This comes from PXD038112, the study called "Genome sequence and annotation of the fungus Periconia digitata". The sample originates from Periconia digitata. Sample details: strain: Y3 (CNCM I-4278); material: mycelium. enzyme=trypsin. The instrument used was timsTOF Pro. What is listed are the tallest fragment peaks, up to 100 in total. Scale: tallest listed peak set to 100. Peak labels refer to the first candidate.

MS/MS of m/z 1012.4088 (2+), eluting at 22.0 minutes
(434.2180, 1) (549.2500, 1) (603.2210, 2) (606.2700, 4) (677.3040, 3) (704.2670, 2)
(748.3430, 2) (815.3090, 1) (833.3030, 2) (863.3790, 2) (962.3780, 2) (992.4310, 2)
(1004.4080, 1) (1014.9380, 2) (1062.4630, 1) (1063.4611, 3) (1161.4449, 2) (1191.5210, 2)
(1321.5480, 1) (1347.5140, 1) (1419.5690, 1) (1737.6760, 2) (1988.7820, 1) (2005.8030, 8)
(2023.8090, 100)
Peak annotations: 434.2180 -> y4 | 549.2500 -> y5 | 606.2700 -> y6 | 677.3040 -> y7 | 748.3430 -> y8 | 863.3790 -> y9 | 1062.4630 -> y11 | 1191.5210 -> y12 | 603.2210 -> b6 | 704.2670 -> b7 | 833.3030 -> b8 | 1161.4449 -> b11 | 1347.5140 -> b13 | 815.3090 -> b8-H2O | 2023.8090 -> precursor
Candidate: DTAEDATEEAQDAAGDATDK, 0.99
PTMs: none | Formula: C78H122N22O41 | Mass error: -5.3 ppm | Explained intensity: 84% | Cleavages seen: 10 of 19 | Protein's organism: Periconia digitata | Stretches of unproven order: D1-A6, A10-Q11, A17-K20